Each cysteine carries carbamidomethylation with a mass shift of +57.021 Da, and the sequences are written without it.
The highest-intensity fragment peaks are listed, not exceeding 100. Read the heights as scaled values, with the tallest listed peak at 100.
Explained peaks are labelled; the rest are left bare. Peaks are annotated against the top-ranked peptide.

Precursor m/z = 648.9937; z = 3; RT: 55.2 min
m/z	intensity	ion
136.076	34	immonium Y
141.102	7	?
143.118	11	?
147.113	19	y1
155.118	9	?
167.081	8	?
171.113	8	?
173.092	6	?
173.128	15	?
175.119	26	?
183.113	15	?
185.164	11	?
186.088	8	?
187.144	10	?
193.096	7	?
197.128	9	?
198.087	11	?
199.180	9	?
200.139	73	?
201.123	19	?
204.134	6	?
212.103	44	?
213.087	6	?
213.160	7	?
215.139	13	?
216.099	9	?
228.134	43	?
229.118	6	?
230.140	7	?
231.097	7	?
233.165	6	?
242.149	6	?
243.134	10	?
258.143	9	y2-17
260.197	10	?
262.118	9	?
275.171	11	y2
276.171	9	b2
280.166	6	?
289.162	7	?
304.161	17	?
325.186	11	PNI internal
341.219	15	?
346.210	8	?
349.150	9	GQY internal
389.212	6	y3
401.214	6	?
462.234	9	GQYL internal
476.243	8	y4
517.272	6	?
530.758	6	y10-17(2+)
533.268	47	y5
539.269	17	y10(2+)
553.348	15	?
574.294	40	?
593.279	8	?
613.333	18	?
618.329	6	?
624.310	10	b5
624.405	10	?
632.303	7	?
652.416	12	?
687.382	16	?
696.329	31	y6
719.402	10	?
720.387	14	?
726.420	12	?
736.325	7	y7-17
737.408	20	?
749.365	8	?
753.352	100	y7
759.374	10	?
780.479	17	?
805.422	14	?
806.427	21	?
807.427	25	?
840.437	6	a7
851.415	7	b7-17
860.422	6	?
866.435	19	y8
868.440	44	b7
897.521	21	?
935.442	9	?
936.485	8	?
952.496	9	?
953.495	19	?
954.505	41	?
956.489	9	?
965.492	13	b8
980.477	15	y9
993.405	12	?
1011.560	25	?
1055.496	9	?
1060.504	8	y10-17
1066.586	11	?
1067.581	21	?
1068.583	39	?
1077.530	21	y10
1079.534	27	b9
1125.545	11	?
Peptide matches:
* FKGQYLMPNIGYGSNQK (confidence 99%)
PTMs: none; Precursor mass error: +1.5 ppm; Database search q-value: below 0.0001; From protein: 60S ribosomal protein L32 (100115795, K7J204); Protein positions: 48-64

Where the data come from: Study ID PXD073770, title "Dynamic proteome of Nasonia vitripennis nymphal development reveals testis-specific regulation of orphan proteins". The origin of the sample is Nasonia vitripennis. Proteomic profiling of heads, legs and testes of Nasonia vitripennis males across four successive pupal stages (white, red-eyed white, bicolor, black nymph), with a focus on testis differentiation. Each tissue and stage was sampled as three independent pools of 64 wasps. The proteins were cleaved with trypsin. Instrument used: Q Exactive HF.